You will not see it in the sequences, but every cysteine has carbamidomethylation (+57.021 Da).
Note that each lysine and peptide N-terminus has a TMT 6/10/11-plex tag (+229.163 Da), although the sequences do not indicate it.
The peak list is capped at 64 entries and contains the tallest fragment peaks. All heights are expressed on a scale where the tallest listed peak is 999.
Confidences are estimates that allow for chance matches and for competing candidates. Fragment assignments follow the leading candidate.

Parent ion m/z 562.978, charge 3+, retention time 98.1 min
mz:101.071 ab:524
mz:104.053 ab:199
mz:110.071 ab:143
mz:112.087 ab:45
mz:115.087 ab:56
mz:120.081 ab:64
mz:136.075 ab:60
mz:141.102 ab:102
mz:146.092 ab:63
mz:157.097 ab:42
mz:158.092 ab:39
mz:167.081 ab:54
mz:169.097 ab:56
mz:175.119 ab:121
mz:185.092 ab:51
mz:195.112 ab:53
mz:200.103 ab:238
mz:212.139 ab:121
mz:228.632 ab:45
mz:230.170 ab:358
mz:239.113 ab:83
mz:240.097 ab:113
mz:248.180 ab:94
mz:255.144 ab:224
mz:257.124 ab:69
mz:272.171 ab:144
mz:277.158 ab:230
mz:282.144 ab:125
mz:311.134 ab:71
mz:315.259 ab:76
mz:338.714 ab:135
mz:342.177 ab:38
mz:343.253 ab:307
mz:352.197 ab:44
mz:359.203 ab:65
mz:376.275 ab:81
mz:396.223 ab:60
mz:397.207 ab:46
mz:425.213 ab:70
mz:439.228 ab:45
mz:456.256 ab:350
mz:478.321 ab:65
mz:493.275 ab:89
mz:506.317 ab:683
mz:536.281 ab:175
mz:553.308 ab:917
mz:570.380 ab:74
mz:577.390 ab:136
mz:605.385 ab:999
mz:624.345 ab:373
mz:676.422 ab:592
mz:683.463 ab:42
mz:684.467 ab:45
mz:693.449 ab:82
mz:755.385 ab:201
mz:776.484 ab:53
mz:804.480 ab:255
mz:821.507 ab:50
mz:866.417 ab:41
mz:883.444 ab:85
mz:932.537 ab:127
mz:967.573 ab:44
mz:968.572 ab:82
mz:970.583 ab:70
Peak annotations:
  101.071 immonium Q
  104.053 immonium M
  112.087 immonium R-NH3
  136.075 immonium Y
  141.102 internal-AP-CO
  157.097 internal-PS-CO
  158.092 y1-NH3
  167.081 internal-PS-H2O
  169.097 internal-AP
  175.119 y1
  185.092 internal-PS
  195.112 internal-PP
  200.103 internal-AQ
  228.632 y4 2+
  230.170 cleaved tag
  255.144 y2-NH3
  257.124 internal-QQ
  272.171 y2
  277.158 y5 2+
  282.144 internal-PPS
  315.259 a1
  342.177 y3-NH3
  343.253 b1
  359.203 y3
  439.228 y4-NH3
  456.256 y4
  478.321 a2
  506.317 b2
  536.281 y5-NH3
  553.308 y5
  577.390 a3
  605.385 b3
  624.345 y6
  676.422 b4
  755.385 y7
  776.484 a5
  804.480 b5
  866.417 y8-NH3
  883.444 y8
  932.537 b6
Suggested sequence: LYVAQQMAPPSPR
Reliability: very strong
Calculated monoisotopic mass: 1685.9126 Da
Share of listed intensity explained: 82%
Bond coverage: 12 of 12
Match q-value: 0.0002
Protein: RNA-binding motif, single-stranded-interacting protein 2 (Rbms2, Q8VC70)
Protein positions: 23-35
Species: Mus musculus
Measured neutral mass: 1685.912 Da
Order not fixed by the main ion series: none

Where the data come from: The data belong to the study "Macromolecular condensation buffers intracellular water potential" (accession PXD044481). The specimen is from Mus musculus. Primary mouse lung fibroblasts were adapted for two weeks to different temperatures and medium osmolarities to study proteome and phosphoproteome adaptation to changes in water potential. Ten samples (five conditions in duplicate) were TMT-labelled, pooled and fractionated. Conditions of this sample: material: primary lung fibroblasts; tmt channels: control, hypoosmotic, hyperosmotic, low temperature, high temperature (duplicates) mixed in one run. Protein cleavage by trypsin. Setup: Q Exactive, HCD.